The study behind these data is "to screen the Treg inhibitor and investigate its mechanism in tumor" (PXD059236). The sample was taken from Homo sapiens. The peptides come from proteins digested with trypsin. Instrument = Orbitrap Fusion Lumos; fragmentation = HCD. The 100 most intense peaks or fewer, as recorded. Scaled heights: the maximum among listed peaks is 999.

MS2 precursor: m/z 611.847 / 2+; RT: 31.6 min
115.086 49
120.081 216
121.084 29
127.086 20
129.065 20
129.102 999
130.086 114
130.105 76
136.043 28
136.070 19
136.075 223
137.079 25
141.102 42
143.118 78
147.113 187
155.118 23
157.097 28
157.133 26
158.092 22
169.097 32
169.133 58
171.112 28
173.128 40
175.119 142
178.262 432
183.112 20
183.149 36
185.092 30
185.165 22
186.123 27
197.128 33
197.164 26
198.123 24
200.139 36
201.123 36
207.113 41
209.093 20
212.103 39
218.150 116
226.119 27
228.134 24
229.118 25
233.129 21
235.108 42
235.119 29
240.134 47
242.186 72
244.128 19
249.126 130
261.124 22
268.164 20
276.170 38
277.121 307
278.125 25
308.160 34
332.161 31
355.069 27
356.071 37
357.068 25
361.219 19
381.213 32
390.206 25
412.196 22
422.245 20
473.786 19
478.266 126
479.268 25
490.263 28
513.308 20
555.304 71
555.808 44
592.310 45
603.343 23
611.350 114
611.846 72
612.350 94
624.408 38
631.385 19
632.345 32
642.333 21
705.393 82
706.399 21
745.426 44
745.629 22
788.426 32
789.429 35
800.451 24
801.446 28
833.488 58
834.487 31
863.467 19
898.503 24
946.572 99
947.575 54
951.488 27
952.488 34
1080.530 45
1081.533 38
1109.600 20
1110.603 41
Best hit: IM(diox)LKLNPYAK
Estimated probability: 0.90
Competing matches: -
Modifications: dioxidation on M2
Molecular formula: C56H95N13O15S
Intensity explained: 53%
Backbone bonds with an ion: 9 of 9
Organism: Homo sapiens
Stretches of unproven order: none
Interpreted peaks:
- y1-H2O, 129.10
- y1-NH3, 130.09
- y1-H2O+i, 130.11
- Y immonium, 136.08
- Y immonium+i, 137.08
- y1, 147.11
- y2-H2O, 200.14
- y2-NH3, 201.12
- y2, 218.15
- a2, 249.13
- b2, 277.12
- b2+i, 278.13
- internal-PYA, 332.16
- y3, 381.21
- b3, 390.21
- y8^2, 473.79
- y4, 478.27
- y4+i, 479.27
- y9^2, 555.30
- y9^2+i, 555.81
- y5, 592.31
- prec^2, 611.85
- prec^2+i, 612.35
- b5, 631.39
- y6, 705.39
- y6+i, 706.40
- b6, 745.43
- y7, 833.49
- y7+i, 834.49
- y8, 946.57
- y8+i, 947.58
- y9, 1109.60